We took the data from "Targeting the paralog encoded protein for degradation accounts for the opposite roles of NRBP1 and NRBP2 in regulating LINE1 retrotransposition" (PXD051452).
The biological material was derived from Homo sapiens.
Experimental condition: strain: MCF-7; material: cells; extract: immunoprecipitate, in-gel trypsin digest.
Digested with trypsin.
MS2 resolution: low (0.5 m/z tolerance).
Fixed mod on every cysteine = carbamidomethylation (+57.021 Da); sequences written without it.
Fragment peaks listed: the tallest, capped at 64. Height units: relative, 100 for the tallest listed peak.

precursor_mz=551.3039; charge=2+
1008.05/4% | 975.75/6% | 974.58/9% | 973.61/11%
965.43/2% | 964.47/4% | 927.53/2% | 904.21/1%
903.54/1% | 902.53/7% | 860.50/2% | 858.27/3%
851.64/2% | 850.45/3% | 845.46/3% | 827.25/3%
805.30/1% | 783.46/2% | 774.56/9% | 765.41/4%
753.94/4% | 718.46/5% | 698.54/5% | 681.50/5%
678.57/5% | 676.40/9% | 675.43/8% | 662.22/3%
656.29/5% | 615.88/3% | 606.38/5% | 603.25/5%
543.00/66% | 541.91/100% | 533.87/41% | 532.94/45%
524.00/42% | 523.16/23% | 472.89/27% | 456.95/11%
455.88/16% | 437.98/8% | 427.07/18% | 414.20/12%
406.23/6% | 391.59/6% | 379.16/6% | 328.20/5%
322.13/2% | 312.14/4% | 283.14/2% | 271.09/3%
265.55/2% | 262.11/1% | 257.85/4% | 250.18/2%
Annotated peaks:
- 541.91: prec-H2O^2+
- 414.20: y8-H2O^2+
- 973.61: y10
- 774.56: y7
- 675.43: y6
- 902.53: y9
- 328.20: b4
- 698.54: b8-H2O
- 845.46: y8
- 927.53: b10
- 903.54: y9 isotope
Sequences that fit:
1. KAGAVTSTPNR (confident, 98%)
Modifications: none; Chemical formula: C45H80N16O16; Precursor error: -0.5 ppm; Intensity explained: 28%; Cleavages seen: 6 of 10; Protein: Protein phosphatase 1H (PPM1H, Q9ULR3); Protein's organism: Homo sapiens; Residues the ladder does not order: T6-N10